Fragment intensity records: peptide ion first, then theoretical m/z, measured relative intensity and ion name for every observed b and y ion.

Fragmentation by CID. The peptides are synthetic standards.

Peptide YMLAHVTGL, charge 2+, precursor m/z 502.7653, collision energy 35
189.123 10 y2
290.171 5 y3
295.111 30 b2
355.713 2 y7++
389.239 3 y4
408.195 8 b3
421.234 5 y8++
437.218 4 b8++
479.232 10 b4
526.298 7 y5
597.336 20 y6
616.291 4 b5
710.420 100 y7
715.360 12 b6
816.407 22 b7
841.460 6 y8
873.429 8 b8

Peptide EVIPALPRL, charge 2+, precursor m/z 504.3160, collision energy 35
229.118 19 b2
333.719 100 y6++
342.202 26 b3
385.256 26 y3
390.261 18 y7++
439.255 1 b4
498.340 5 y4
569.377 4 y5
623.376 2 b6
666.430 93 y6
779.514 5 y7

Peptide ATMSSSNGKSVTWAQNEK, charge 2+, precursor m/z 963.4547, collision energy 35
390.198 14 y3
391.165 10 b4
432.698 7 b9++
478.197 10 b5
518.257 10 y4
531.764 3 y9++
565.229 7 b6
576.272 3 b12++
589.294 48 y5
669.311 7 b13++
679.272 10 b7
681.344 7 y12++
704.830 3 b14++
724.860 7 y13++
736.293 3 b8
768.859 17 b15++
775.373 48 y6
811.892 34 y15++
825.881 3 b16++
876.421 79 y7
877.412 72 y16++
890.402 24 b17++
927.936 45 y17++
951.420 7 b10
975.489 14 y8
1050.488 21 b11
1062.521 100 y9
1151.536 17 b12
1190.616 7 y10
1247.638 28 y11
1337.615 24 b13
1361.681 7 y12
1408.653 17 b14
1448.713 10 y13
1535.745 10 y14
1536.711 17 b15
1650.754 7 b16

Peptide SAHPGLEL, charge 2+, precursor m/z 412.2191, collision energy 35
132.102 22 y1
159.076 3 b2
197.098 3 b4++
261.145 6 y2
282.150 1 b6++
296.135 12 b3
333.184 4 y6++
346.672 32 b7++
374.229 1 y3
450.210 1 b5
528.303 15 y5
563.294 31 b6
665.362 8 y6
692.336 100 b7

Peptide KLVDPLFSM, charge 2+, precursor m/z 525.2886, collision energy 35
150.058 3 y1
237.090 45 y2
242.186 1 b2
341.255 22 b3
384.159 15 y3
407.247 4 b7++
450.763 23 b8++
456.282 33 b4
497.243 4 y4
594.296 32 y5
666.419 32 b6
709.323 29 y6
808.391 4 y7
813.487 100 b7
900.519 39 b8

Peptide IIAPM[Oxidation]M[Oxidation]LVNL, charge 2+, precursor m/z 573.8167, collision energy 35
227.175 12 b2
246.145 34 y2
298.213 12 b3
345.213 7 y3
458.297 4 y4
542.301 15 b5
605.333 4 y5
689.336 5 b6
802.420 13 b7
849.421 22 y7
901.489 100 b8
920.458 3 y8
1015.531 13 b9

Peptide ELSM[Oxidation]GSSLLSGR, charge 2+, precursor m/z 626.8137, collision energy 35
232.140 21 y2
243.134 3 b2
319.172 100 y3
330.166 1 b3
432.257 63 y4
462.234 15 y9++
477.201 4 b4
505.750 78 y10++
534.223 6 b5
545.341 20 y5
562.292 7 y11++
632.373 27 y6
708.287 1 b7
719.405 16 y7
776.426 57 y8
821.371 5 b8
923.461 12 y9
934.455 14 b9
1010.494 21 y10
1021.487 5 b10

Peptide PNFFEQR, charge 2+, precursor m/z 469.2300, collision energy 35
175.119 8 y1
212.103 53 b2
303.178 57 y2
359.171 28 b3
363.682 4 y5++
420.704 5 y6++
432.220 37 y3
506.240 6 b4
579.289 65 y4
635.282 20 b5
726.357 100 y5
763.341 4 b6
840.400 30 y6

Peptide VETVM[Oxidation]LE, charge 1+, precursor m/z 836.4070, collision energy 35
261.145 9 y2
330.166 11 b3
408.180 82 y3
429.234 9 b4
507.248 9 y4
576.270 43 b5
608.296 40 y5
689.354 100 b6
737.339 6 y6

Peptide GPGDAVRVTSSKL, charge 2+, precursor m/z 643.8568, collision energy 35
212.103 4 b3
260.197 7 y2
317.692 1 y6++
327.130 21 b4
347.229 14 y3
376.706 3 b8++
398.167 34 b5
427.230 21 b9++
434.261 13 y4
480.795 25 y9++
497.235 55 b6
514.262 8 b11++
535.309 13 y5
538.309 13 y10++
566.820 10 y11++
578.309 82 b12++
615.346 30 y12++
634.377 100 y6
653.337 11 b7
752.405 17 b8
790.478 15 y7
853.453 42 b9
889.547 10 y8
940.485 28 b10
960.584 20 y9
1027.517 61 b11
1075.611 4 y10
1132.632 4 y11

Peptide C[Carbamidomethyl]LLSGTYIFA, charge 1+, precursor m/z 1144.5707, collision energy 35
350.207 3 y3
387.206 3 b3
513.271 2 y4
614.318 6 y5
671.340 3 y6
758.372 5 y7
795.371 22 b7
871.456 13 y8
908.455 63 b8
984.540 23 y9
1055.523 100 b9